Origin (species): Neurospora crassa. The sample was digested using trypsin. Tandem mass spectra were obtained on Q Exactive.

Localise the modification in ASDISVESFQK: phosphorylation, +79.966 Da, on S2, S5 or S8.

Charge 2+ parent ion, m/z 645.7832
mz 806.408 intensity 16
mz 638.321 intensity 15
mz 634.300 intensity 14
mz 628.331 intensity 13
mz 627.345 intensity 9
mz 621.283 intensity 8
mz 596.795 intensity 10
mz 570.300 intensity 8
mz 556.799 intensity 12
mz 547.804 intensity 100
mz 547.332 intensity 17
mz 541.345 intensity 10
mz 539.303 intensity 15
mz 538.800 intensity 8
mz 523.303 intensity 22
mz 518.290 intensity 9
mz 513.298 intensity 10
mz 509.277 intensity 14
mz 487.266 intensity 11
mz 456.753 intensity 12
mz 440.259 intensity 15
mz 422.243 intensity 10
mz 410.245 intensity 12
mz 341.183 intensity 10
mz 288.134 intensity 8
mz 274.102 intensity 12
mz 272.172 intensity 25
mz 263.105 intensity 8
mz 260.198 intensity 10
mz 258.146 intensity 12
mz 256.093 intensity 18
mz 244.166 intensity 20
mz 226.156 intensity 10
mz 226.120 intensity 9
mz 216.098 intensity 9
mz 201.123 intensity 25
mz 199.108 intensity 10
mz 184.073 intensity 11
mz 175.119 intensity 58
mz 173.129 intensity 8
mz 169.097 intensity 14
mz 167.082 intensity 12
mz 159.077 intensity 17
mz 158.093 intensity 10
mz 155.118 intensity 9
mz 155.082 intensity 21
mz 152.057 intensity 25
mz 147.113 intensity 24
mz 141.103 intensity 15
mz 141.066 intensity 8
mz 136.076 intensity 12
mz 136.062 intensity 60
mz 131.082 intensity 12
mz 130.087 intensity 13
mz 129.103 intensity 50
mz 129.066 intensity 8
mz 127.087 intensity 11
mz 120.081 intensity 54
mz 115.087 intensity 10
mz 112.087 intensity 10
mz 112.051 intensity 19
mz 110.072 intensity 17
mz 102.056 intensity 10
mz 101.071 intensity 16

The peptide is ASDIS[Phospho]VESFQK; the site is S5. For b2 at 159.077 and b3 at 274.102, S5 gives a match and placement on S2 gives none. For y4 at 509.277 and y5 at 638.321, S5 gives a match and placement on S8 gives none.

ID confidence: 0.99
Identified fragments: y1 +K at 147.113 | y3 +FQ at 422.243 | y4 +S at 509.277 | y5 +E at 638.321 | b2 +AS at 159.077 | b3 +D at 274.102 | y1-18 at 129.103 | y1-17 at 130.087 | y2-17 at 258.146 | y5-17 at 621.283 | y7-98 at 806.408 | b2-18 at 141.066 | b3-18 at 256.093 | a2 at 131.082 | prec-98^2 at 596.795 | Q immonium at 101.071 | E immonium at 102.056 | F immonium at 120.081